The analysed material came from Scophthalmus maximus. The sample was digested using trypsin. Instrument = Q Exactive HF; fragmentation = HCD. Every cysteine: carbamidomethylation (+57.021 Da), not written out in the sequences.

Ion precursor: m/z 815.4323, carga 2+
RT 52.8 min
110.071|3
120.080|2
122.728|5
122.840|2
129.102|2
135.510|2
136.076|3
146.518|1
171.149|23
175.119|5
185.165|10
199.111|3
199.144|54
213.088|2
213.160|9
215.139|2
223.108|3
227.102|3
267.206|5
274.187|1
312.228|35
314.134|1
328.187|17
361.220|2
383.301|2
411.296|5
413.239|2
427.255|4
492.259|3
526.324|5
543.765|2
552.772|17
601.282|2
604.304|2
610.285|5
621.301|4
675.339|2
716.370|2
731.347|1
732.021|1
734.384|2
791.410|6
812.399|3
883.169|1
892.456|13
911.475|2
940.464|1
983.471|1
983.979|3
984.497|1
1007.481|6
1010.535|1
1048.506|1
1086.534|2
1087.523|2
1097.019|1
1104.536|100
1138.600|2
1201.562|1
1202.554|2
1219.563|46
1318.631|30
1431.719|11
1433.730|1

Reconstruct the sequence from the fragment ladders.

The neutral mass calculated from the precursor m/z 815.4323 and charge 2+ is 1628.850 Da.

With water plus a proton (19.018) as the starting point, the y ladder from the C-terminus reads:
y1 175.119: +156.101 = R
y2 274.187: +99.068 = V
y3 361.220: +87.033 = S
y4 492.259: +131.039 = M
y5 621.301: +129.042 = E
y6 734.384: +113.083 = L/I
y7 791.410: +57.026 = G
y8 892.456: +101.046 = T
y9 1007.481: +115.025 = D
y10 1104.536: +97.055 = P
y11 1219.563: +115.027 = D
y12 1318.631: +99.068 = V
y13 1431.719: +113.088 = L/I
Intact peptide (MH+) less the final y ion: 198.14 = a mass that would fit V + V

b-ion ladder, read starting at the N-terminus, from a single proton (1.007):
b2 199.144: +198.137 = a mass that would fit V + V
b3 312.228: +113.084 = L/I
b4 411.296: +99.068 = V
b5 526.324: +115.028 = D
b? 1138.600: +612.276 = a stretch of undetermined residues

Reading, N- to C-terminus: <198.137>LVDPDTGLEMSVR (unresolved stretches are given as masses). L stands for leucine or isoleucine, which have the same mass.

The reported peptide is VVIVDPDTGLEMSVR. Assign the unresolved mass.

198.137: VV, 198.137 by calculation
The peptide's calculated mass is 1628.844 Da.

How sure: near certain, 99%
Identified fragments:
* 1104.536 = y10
* 199.144 = b2
* 1219.563 = y11
* 312.228 = b3
* 1318.631 = y12
* 171.149 = a2
* 552.772 = y10++
* 328.187 = int. IVD
* 892.456 = y8
* 1431.719 = y13
* 185.165 = int. VI-CO
* 213.160 = int. VI
* 791.410 = y7
* 1007.481 = y9
* 610.285 = y11++
* 526.324 = b5
* 411.296 = b4
* 175.119 = y1
* 621.301 = y5
* 427.255 = int. VIVD
* 492.259 = y4
* 383.301 = a4
* 543.765 = y10-H2O++
* 213.088 = int. DP
* 1086.534 = y10-H2O
* 361.220 = y3
* 734.384 = y6
* 1138.600 = b11
* 601.282 = y11-H2O++
* 1201.562 = y11-H2O
* 314.134 = int. PDT
* 274.187 = y2
Probable second peptide in the scan: SYPESFTDDYVQVVHAASVGDR/3 at m/z 814.71, with y6 604.304, y7 675.339, y8 812.399, y9 911.475, y10 1010.535